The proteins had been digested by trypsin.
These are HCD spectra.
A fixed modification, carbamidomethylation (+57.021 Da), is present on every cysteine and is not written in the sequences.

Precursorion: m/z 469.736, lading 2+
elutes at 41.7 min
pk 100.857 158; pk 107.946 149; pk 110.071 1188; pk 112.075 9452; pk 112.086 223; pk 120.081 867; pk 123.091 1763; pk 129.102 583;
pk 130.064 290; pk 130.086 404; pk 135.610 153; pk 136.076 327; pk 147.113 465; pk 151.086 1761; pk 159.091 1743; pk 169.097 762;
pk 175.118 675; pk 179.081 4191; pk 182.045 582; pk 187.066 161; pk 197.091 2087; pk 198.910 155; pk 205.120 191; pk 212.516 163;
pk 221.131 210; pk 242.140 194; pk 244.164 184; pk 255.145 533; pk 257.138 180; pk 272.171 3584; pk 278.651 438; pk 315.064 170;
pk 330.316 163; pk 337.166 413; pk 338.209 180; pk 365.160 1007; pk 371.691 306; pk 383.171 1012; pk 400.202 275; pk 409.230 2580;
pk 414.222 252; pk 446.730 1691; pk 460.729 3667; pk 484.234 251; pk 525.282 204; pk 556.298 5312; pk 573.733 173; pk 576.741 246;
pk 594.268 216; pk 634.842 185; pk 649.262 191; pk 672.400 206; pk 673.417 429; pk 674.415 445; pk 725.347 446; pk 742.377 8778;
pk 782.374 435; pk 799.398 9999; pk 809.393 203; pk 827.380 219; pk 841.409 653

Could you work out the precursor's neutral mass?
From (m/z − 1.00728) × 2 we get 937.457 Da.

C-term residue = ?
Arginine [R].

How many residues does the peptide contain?
It has 7 residues.

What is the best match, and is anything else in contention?
(ac)-PGWFHPR (firm)

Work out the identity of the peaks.
799.398 [y6], 112.075 [a1], 742.377 [y5], 556.298 [y4], 179.081 [b2-H2O], 460.729 [prec-H2O 2+], 272.171 [y2], 409.230 [y3], 197.091 [b2], 159.091 [imm W], 110.071 [imm H], 383.171 [b3], 365.160 [b3-H2O], 120.081 [imm F], 169.097 [a2], 175.118 [y1], 255.145 [y2-NH3], 725.347 [y5-NH3], 278.651 [y4 2+], 782.374 [y6-NH3], 371.691 [y5 2+], 400.202 [y6 2+], 112.086 [imm R-NH3]

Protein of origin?
Sarcosine dehydrogenase, mitochondrial (SARDH, Q9UL12), residues 508 to 514.

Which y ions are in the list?
y1, y2, y3, y4, y5 and y6.

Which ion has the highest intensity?
The ion at m/z 799.398 is y6, corresponding to the last 6 residues (GWFHPR), charge 1+.